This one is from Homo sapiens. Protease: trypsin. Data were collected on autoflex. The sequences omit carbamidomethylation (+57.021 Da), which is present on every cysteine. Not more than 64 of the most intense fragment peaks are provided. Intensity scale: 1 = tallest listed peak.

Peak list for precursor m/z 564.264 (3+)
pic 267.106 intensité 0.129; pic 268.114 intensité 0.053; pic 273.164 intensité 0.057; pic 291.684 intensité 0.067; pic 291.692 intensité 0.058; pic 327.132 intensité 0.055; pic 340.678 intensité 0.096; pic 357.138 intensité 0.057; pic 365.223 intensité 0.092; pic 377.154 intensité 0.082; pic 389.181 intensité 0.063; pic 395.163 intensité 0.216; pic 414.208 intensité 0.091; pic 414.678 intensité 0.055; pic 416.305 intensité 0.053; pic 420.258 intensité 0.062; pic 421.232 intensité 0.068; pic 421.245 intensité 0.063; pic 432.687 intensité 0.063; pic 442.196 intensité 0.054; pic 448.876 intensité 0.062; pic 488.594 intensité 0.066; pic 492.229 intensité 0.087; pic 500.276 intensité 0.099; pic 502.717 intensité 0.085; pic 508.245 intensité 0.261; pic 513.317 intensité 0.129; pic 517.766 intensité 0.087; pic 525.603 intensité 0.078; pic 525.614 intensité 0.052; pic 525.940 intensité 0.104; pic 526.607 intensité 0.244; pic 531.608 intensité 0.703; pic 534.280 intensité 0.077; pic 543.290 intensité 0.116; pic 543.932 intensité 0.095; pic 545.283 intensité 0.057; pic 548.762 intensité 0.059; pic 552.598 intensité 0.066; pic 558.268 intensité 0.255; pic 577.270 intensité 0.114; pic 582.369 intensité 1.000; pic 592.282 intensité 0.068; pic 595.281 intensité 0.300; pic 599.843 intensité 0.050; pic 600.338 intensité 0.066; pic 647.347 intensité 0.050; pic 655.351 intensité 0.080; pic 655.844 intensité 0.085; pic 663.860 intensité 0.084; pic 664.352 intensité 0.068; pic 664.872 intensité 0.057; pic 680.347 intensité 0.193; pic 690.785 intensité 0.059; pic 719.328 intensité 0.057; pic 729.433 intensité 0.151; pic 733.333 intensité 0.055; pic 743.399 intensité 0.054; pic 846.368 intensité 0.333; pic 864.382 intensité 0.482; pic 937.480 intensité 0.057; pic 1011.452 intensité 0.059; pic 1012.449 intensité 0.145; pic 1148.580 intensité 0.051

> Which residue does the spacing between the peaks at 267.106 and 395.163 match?
Observed difference: 128.057. Matching residue: glutamine (Q). Residue mass: 128.059.

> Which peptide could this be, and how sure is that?
EHQISPGDFPS[Phospho]LRK
Confidence: secure

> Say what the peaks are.
416.31 (y3), 680.35 (y5), 340.68 (y5^2+), 414.21 (y6^2+), 548.76 (y9^2+), 592.28 (y10^2+), 267.11 (b2), 395.16 (b3), 508.25 (b4), 595.28 (b5), 864.38 (b8), 1011.45 (b9), 582.37 (y5-H3PO4), 291.69 (y5-H3PO4^2+), 729.43 (y6-H3PO4), 365.22 (y6-H3PO4^2+), 543.29 (y10-H3PO4^2+), 599.84 (y11-H3PO4^2+), 663.86 (y12-H3PO4^2+), 377.15 (b3-H2O), 577.27 (b5-H2O), 846.37 (b8-H2O), 531.61 (p-H3PO4^3+), 558.27 (p-H2O^3+), 357.14 (int SPGD)

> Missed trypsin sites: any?
1 missed, following R13.

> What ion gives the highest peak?
m/z 582.369 = y5-H3PO4; the last 5 residues (PSLRK), charge 1+ after loss of phosphoric acid.